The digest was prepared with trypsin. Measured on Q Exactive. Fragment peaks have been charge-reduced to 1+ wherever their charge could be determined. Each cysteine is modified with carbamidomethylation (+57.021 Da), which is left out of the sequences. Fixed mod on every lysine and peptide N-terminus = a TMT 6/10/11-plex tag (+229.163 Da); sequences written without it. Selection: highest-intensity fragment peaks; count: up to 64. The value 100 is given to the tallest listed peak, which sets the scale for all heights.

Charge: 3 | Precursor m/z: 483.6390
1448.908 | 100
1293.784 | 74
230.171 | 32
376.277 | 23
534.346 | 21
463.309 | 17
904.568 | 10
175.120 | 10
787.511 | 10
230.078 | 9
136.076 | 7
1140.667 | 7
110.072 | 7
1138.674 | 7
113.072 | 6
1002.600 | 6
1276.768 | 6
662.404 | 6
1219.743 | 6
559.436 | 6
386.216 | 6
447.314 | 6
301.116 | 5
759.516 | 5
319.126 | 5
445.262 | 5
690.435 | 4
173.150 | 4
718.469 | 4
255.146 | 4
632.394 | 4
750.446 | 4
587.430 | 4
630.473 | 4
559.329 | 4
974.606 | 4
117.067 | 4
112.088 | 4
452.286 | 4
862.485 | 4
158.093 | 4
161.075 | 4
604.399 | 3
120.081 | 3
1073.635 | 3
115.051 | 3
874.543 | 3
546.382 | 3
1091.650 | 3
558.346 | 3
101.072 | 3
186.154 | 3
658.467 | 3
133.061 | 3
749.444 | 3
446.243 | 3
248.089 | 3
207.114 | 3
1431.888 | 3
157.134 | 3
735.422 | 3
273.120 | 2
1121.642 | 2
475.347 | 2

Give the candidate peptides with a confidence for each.
1. KAESQAK (confidence 99%)

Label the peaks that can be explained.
[(101.072, "imm. Q"), (230.171, "intact tag"), (376.277, "y1"), (447.314, "y2"), (558.346, "y3-NH3"), (559.436, "a1"), (587.430, "b1"), (630.473, "a2"), (658.467, "b2"), (662.404, "y4"), (759.516, "a3"), (787.511, "b3"), (862.485, "y6"), (874.543, "b4"), (974.606, "a5"), (1002.600, "b5"), (1073.635, "b6"), (1448.908, "p")]

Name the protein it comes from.
sn-glycerol-3-phosphate-binding periplasmic protein UgpB (ugpB, Q0K995), residues 253 to 259.

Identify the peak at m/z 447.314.
m/z 447.314, ion y2, the last 2 residues (AK), charge 1+.

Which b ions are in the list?
b1, b2, b3, b4, b5 and b6.

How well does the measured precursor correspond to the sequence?
Calculation gives m/z 483.6395, hence an error of -1.1 ppm.